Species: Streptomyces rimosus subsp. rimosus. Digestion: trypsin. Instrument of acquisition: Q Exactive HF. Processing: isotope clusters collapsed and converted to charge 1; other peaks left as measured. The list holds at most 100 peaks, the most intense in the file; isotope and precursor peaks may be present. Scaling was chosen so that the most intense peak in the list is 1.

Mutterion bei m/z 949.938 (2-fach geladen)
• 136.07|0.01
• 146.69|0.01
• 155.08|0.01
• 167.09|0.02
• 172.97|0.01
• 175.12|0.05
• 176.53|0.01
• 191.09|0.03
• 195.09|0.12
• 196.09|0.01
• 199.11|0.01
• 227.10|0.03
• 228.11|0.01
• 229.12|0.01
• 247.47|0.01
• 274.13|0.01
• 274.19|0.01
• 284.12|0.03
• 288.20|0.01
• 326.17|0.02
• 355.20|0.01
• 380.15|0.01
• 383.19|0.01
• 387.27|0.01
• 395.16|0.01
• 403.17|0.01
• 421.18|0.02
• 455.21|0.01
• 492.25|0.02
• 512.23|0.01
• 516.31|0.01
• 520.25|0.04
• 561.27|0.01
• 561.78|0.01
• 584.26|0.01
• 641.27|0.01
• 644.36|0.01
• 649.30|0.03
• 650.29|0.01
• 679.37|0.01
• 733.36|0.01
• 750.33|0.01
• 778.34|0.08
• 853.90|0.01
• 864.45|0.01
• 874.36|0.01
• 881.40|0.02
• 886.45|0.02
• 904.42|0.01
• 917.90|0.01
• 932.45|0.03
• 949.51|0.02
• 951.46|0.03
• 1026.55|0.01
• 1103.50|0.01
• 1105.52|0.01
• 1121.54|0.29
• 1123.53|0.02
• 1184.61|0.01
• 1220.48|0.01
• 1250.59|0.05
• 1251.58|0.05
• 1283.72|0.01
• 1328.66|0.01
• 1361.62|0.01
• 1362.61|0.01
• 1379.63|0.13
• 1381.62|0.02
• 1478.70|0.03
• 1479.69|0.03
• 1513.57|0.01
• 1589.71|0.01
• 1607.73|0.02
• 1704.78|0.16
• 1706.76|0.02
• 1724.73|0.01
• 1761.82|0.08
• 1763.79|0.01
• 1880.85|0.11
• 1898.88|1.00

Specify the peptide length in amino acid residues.
Number of residues: 16.

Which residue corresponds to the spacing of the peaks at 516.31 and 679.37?
Delta = 163.06; match: tyrosine (Y) (residue mass 163.06).

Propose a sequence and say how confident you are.
HGPEVEEPC[Carbamidomethyl]GQYEIVR, probability 99%

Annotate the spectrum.
m/z 136.07: imm Y
m/z 155.08: internal GP
m/z 167.09: a2+
m/z 175.12: y1+
m/z 195.09: b2+
m/z 199.11: internal PE-CO
m/z 227.10: internal PE
m/z 228.11: internal PE isotope
m/z 229.12: internal EV
m/z 274.13: b3-H2O+
m/z 274.19: y2+
m/z 284.12: internal GPE
m/z 326.17: internal PEV
m/z 383.19: internal GPEV
m/z 387.27: y3+
m/z 403.17: b4-H2O+
m/z 421.18: b4+
m/z 492.25: a5+
m/z 516.31: y4+
m/z 520.25: b5+
m/z 561.27: y9++
m/z 584.26: internal PEVEE
m/z 649.30: b6+
m/z 679.37: y5+
m/z 778.34: b7+
m/z 864.45: y7+
m/z 881.40: y15++
m/z 1121.54: y9+
m/z 1220.48: b11+
m/z 1250.59: y10+
m/z 1361.62: y11-H2O+
m/z 1362.61: y11-NH3+
m/z 1379.63: y11+
m/z 1478.70: y12+
m/z 1589.71: y13-H2O+
m/z 1607.73: y13+
m/z 1704.78: y14+
m/z 1706.76: b15-H2O+
m/z 1724.73: b15+
m/z 1761.82: y15+
m/z 1898.88: precursor+

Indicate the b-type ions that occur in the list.
b2, b4, b5, b6, b7, b11 and b15.

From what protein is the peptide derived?
Nudix hydrolase domain-containing protein (SRIMR7_19435, A0ABY3Z2L2), residues 106 to 121.